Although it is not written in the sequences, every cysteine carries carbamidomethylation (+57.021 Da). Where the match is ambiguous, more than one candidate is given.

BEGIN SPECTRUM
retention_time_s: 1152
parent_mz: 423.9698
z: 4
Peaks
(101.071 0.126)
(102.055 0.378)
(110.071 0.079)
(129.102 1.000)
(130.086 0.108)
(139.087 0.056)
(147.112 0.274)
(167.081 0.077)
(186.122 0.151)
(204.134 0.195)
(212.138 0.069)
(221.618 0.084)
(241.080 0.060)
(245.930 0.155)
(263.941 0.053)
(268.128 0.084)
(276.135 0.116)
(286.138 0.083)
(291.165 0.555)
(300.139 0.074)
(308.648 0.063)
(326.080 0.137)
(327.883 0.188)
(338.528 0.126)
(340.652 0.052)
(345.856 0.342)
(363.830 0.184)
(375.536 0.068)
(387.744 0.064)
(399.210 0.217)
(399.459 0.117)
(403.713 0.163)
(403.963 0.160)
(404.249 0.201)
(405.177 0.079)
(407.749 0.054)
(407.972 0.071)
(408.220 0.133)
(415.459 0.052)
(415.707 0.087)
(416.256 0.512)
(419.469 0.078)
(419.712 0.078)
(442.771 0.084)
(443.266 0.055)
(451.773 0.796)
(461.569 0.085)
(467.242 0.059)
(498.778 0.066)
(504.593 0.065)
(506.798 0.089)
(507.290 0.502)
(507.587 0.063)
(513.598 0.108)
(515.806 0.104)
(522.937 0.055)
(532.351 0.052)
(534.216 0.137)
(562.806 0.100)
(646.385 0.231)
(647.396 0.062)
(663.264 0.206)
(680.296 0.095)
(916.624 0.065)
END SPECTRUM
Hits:
#1 M[Oxidation]KEEEQAGKNKLSGK (99%)
Chemical formula: C69H121N21O26S; Theoretical neutral mass: 1691.8512 Da; Precursor error: -0.7 ppm; Share of listed intensity explained: 63%; Protein: RWD domain-containing protein 1 (RWDD1, Q9H446); Location: 170-184; Organism: Homo sapiens; Order not shown by the fragments: M1-K2, N10-K11
Ions assigned: 129.102 = y1-18, 451.773 = y9^2, 291.165 = y3, 416.256 = y8^2, 507.290 = y10-17^2, 102.055 = imm(E), 147.112 = y1, 646.385 = y6, 663.264 = b5, 404.249 = y4, 204.134 = y2, 186.122 = y2-18, 534.216 = b4, 408.220 = prec-64^4 iso1, 101.071 = imm(Q), 276.135 = b2, 130.086 = y1-17, 515.806 = y10^2, 506.798 = y10-18^2, 442.771 = y9-18^2, 405.177 = b3, 419.469 = prec-18^4, 419.712 = prec-17^4, 407.972 = prec-64^4, 212.138 = b2-64, 387.744 = y7^2

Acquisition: Sample origin: Homo sapiens. The proteins had been digested by trypsin. Spectra were acquired by HCD fragmentation.